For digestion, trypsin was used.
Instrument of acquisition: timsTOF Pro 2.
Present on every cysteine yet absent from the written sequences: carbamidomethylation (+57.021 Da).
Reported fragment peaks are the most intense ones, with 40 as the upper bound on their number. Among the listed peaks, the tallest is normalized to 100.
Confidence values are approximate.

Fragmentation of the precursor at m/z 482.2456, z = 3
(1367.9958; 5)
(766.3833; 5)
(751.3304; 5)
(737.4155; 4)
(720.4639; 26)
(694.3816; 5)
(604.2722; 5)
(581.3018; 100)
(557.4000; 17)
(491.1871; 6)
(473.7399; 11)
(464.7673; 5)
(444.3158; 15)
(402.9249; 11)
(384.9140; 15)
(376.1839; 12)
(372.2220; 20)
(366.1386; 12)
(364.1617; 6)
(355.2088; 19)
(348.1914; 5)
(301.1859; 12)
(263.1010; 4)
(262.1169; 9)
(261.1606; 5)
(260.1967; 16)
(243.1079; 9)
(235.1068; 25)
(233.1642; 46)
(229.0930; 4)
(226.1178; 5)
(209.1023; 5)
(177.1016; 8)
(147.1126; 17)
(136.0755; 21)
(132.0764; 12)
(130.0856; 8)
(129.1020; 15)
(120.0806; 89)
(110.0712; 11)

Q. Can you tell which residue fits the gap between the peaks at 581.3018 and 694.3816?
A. Measured gap 113.0798 versus residue mass 113.0841: a match to leucine or isoleucine (L/I).

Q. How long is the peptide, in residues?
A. Its length is 12 residues.

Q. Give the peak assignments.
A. y5 (581.30), F immonium (120.08), a2 (233.16), internal DF-CO (235.11), y3 (355.21), y1 (147.11), y1-H2O (129.10), b3 (376.18), H immonium (110.07), internal FN (262.12), y1-NH3 (130.09), internal DFNN (491.19), internal PEH (364.16), b6 (751.33), b2 (261.16), y6 (694.38), a3 (348.19), internal HA (209.10), internal NN (229.09), internal DF (263.10)

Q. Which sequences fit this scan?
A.
  FIDFNNLPEHAK, almost certain

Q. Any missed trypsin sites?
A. No missed cleavages.

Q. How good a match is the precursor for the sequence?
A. Taking 482.2455 as the calculated m/z, the error equals +0.2 ppm.

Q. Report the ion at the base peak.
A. At m/z 581.3018: y5, corresponding to the last 5 residues (PEHAK), charge 1+.